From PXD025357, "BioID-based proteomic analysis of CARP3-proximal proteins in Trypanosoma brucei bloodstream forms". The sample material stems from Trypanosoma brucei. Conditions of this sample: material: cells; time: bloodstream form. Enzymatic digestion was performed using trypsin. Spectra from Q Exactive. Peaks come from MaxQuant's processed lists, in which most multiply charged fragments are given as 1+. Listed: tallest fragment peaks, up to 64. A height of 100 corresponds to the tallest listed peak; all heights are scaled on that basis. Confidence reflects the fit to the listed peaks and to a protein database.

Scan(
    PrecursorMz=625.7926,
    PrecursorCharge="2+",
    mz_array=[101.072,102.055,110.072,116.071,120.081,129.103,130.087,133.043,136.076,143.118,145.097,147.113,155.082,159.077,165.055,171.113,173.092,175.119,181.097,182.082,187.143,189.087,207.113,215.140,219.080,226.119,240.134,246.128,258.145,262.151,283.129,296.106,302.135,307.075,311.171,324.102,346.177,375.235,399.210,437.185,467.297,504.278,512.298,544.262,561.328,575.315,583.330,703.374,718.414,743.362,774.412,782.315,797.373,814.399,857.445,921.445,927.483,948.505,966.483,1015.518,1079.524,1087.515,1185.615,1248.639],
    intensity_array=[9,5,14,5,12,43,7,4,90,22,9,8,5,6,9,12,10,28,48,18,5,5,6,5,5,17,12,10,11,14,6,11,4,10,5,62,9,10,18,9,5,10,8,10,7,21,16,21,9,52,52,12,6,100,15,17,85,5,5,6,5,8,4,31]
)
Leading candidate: YC[Carbamidomethyl]IAC[Carbamidomethyl]AIHSR [confident]
Modifications: carbamidomethylation on C2 and carbamidomethylation on C5 | Error: +0.8 ppm | Backbone bonds with an ion: 9 of 9 | Protein: 40S ribosomal protein S26 (Tb11.01.0355, Q384J9) | Position in protein: 77-86 | Neutral mass: 1249.571 Da | Order not fixed by the main ion series: none
Matched peaks:
175.119	y1
262.151	y2
399.210	y3
512.298	y4
583.330	y5
743.362	y6
814.399	y7
927.483	y8
1087.515	y9
544.262	y9^2
324.102	b2
437.185	b3
797.373	y7-NH3
296.106	a2
110.072	immonium H
133.043	immonium C(cam)
136.076	immonium Y